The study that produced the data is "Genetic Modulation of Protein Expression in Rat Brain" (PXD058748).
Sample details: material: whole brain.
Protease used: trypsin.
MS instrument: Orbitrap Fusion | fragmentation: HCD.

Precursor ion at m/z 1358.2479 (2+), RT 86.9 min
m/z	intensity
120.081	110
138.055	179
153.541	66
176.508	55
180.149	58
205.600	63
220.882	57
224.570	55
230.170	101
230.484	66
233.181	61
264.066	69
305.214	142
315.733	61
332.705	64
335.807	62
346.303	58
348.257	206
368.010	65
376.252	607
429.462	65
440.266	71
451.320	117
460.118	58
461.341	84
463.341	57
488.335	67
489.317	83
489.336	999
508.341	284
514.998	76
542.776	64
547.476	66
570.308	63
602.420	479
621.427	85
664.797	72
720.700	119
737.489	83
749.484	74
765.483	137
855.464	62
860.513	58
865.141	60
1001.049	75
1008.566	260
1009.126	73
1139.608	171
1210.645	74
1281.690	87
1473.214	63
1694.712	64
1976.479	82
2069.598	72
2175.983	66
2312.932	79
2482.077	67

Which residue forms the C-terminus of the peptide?
Lysine [K].

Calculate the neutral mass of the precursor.
The m/z less the proton mass (1.00728), all multiplied by 2, is 2714.481 Da.

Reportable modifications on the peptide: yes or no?
Yes, modified as follows: a TMTpro tag on the N-terminus and a TMTpro tag on K21.

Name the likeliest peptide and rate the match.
{"[TMTpro]-ALIYGGEMAAAVAEVSEQLGK[TMTpro]": "99%"}

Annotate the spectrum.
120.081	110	?
138.055	179	?
153.541	66	?
176.508	55	?
180.149	58	?
205.600	63	?
220.882	57	?
224.570	55	?
230.170	101	?
230.484	66	?
233.181	61	?
264.066	69	?
305.214	142	tag ion
315.733	61	?
332.705	64	?
335.807	62	?
346.303	58	?
348.257	206	a(1)
368.010	65	?
376.252	607	b(1)
429.462	65	?
440.266	71	?
451.320	117	y(1)
460.118	58	?
461.341	84	a(2)
463.341	57	?
488.335	67	?
489.317	83	?
489.336	999	b(2)
508.341	284	y(2)
514.998	76	?
542.776	64	?
547.476	66	?
570.308	63	?
602.420	479	b(3)
621.427	85	y(3)
664.797	72	?
720.700	119	?
737.489	83	a(4)
749.484	74	y(4)
765.483	137	b(4)
855.464	62	?
860.513	58	y(5)-H2O
865.141	60	?
1001.049	75	?
1008.566	260	b(7)
1009.126	73	?
1139.608	171	b(8)
1210.645	74	b(9)
1281.690	87	b(10)
1473.214	63	?
1694.712	64	?
1976.479	82	?
2069.598	72	?
2175.983	66	?
2312.932	79	?
2482.077	67	?

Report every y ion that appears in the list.
y1, y2, y3 and y4.

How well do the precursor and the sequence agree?
Taking 1358.2478 as the calculated m/z, the error equals +0.1 ppm.

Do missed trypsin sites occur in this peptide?
No, none.

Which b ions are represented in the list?
b1, b2, b3, b4, b7, b8, b9 and b10.